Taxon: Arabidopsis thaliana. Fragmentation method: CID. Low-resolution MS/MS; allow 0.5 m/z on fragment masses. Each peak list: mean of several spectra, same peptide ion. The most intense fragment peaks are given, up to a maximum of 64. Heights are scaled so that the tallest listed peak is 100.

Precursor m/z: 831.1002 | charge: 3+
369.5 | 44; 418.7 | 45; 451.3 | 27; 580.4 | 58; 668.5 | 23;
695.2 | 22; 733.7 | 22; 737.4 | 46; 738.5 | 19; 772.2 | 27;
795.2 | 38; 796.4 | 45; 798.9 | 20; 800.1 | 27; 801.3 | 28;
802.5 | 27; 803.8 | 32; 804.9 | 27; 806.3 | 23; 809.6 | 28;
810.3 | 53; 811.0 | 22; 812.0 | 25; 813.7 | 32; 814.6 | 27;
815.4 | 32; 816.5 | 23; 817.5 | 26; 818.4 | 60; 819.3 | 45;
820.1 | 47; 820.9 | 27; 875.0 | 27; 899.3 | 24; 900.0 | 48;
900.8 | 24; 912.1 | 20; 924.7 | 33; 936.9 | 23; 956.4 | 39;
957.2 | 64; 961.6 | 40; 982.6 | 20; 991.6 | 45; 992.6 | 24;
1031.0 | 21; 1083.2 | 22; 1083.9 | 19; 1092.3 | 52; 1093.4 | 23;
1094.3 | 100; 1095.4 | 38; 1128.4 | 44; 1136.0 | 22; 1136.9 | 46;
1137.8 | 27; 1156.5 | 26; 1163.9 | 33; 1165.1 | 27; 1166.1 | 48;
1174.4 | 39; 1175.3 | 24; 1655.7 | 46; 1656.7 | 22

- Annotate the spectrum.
  m/z 451.3: y3 +YIR
m/z 580.4: y4 +E
m/z 695.2: y5 +D
m/z 796.4: y6 +T
m/z 982.6: y7 +W
m/z 1156.5: y9 +SS
m/z 1655.7: y13
m/z 737.4: b1 +[iTRAQ8plex]-K[iTRAQ8plex]
m/z 369.5: b1++
m/z 418.7: b2++ +V
m/z 668.5: b6++
m/z 899.3: b10++
m/z 956.4: b11++ +D
m/z 738.5: b1 M+1
m/z 1656.7: y13 M+1

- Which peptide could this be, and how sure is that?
  [iTRAQ8plex]-K[iTRAQ8plex]VPQC[Carbamidomethyl]NSSWTDEYIR (prob. 0.99)